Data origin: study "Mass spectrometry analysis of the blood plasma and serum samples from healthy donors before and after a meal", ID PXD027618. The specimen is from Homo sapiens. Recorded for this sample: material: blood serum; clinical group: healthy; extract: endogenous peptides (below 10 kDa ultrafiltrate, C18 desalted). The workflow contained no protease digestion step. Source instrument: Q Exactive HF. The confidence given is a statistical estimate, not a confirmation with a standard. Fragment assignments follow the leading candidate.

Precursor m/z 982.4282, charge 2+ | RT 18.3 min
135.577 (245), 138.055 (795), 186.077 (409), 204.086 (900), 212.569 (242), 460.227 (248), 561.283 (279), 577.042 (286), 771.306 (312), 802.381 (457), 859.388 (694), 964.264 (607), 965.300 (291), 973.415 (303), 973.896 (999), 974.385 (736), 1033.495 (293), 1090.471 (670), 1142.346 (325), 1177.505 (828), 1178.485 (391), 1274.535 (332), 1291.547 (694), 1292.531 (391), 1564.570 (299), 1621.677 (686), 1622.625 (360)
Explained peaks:
460.227,y4
802.381,y8
859.388,y9
973.415,p-H2O++
973.896,p-NH3++
1090.471,y12
1177.505,y13
1274.535,y14-NH3
1291.547,y14
1621.677,y17
Call: PSSAGSWNSGSSGPGSTGNRN
Chance of being right: 0.90
Calculated mass: 1962.8416 Da
Mass error: +0.1 ppm
Intensity explained: 45%
Backbone bonds with an ion: 7 of 20
Taxon: Homo sapiens
Neutral mass: 1962.842 Da
Order taken from the database: P1-A4, G5-W7, G10-S12, P14-T17, G18-N21